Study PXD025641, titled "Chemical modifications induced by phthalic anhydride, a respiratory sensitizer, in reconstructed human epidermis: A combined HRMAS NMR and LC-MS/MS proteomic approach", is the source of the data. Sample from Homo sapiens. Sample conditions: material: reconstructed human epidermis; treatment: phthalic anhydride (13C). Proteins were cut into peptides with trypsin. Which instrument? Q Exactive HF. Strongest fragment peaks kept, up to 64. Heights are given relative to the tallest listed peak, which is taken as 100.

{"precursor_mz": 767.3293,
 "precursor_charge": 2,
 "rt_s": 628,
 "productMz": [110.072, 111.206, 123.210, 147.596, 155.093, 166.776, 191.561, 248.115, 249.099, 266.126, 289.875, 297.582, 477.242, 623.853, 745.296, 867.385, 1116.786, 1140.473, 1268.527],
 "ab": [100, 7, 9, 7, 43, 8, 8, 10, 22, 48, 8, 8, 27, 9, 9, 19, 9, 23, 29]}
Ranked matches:
1. HQQSADSSTDSGTGR - strong, 90%
Modified residues: none
Molecular formula: C57H92N22O28
Cleavages seen: 4 of 14
Protein: Filaggrin (FLG, P20930)
Protein positions: 1685-1699
Observed mass: 1532.644 Da
Matched peaks: imm H 110.072, b(2)-H2O 248.115, b(2)-NH3 249.099, b(2) 266.126, y(5) 477.242, y(9) 867.385, y(12) 1140.473, y(13) 1268.527